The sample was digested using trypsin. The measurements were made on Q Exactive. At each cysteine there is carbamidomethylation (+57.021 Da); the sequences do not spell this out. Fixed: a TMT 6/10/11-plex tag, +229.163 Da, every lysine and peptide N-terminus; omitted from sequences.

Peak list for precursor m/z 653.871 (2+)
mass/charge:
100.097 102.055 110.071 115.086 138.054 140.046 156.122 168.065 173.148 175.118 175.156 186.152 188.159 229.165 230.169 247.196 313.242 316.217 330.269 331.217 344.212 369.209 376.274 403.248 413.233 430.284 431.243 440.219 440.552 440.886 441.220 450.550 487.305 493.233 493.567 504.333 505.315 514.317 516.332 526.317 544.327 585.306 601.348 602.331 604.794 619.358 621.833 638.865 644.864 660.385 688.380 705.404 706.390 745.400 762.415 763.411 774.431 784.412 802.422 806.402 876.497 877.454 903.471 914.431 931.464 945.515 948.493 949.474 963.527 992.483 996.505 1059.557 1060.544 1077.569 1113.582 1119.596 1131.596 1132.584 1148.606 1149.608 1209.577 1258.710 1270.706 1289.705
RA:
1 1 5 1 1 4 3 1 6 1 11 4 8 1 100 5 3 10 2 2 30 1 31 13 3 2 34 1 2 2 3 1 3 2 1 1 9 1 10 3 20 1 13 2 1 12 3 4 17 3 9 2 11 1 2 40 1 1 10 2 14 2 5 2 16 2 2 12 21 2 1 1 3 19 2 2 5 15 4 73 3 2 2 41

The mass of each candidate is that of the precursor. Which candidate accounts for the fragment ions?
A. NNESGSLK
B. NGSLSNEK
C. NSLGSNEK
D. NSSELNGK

It is C, NSLGSNEK. Matched b and y ions by option: 4 for A, 10 for B, 14 for C and 6 for D.

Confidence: high, 99%
Interpreted peaks:
102.055	Imm-E
230.169	intact tag
316.217	a1
344.212	b1
376.274	y1
403.248	a2
413.233	b2-H2O
431.243	b2
487.305	y2-H2O
505.315	y2
516.332	a3
526.317	b3-H2O
544.327	b3
601.348	b4
602.331	y3-NH3
619.358	y3
644.864	prec-H2O++
660.385	a5
688.380	b5
706.390	y4
745.400	y5-H2O
763.411	y5
774.431	a6
784.412	b6-H2O
802.422	b6
876.497	y6
903.471	a7
914.431	b7-NH3
931.464	b7
945.515	y7-H2O
963.527	y7